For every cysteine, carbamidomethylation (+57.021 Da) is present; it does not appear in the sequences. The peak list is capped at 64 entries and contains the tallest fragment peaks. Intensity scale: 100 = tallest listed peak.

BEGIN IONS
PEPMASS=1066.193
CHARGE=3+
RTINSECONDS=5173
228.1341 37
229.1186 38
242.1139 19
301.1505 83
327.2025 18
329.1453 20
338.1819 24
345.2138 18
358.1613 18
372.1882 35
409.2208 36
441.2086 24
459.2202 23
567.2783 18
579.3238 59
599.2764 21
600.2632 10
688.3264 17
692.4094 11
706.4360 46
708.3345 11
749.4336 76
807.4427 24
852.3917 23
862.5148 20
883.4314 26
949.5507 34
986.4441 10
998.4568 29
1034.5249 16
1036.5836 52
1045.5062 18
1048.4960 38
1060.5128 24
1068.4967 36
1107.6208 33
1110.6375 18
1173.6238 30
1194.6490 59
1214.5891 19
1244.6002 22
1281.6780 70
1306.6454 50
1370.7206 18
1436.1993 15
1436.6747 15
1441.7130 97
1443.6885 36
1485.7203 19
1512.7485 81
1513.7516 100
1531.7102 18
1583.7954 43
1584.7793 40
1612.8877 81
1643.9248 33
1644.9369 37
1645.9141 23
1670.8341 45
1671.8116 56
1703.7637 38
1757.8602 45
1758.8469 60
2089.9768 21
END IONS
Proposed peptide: QVVEEPSPQLPADKFSAEFVDFTSQCLK
Confidence: 90%
Close rivals: none in contention
Modifications: only the fixed ones
Measured neutral mass: 3195.557 Da
Order taken from the database: Q1-V2, P6-S7, P8-L10, P11-F15, S16-E18, F19-V20, F22-K28
Matched peaks:
b2: 228.1341
b3: 327.2025
b5-H2O: 567.2783
y7: 883.4314
y8: 998.4568
y18^2: 1045.5062
precursor-NH3^3: 1060.5128
y21^2: 1214.5891
y10: 1244.6002
y23^2: 1306.6454
y13: 1531.7102
y18: 2089.9768
Further peaks fit a co-eluting peptide: SNVASSAACSSASSLGLGLAYR, charge 2, m/z 1065.02; its peaks: b3 301.1505, y2 338.1819, b4 372.1882, y3 409.2208, b5 459.2202, y5 579.3238, b8 688.3264, y6 692.4094, y7 749.4336, y8 862.5148, y9 949.5507, y10 1036.5836, y11 1107.6208, y12 1194.6490, y13 1281.6780, y14 1441.7130, y15 1512.7485

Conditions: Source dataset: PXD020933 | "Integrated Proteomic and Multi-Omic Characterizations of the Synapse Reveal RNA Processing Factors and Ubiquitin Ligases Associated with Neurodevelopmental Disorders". Species in the dataset: Homo sapiens and Mus musculus. The sample: strain: hiPSC-derived induced neurons; material: induced neurons; time: 3 weeks; extract: postsynaptic density fraction. Digestion: trypsin. Instrument: Q Exactive (fragmentation by HCD).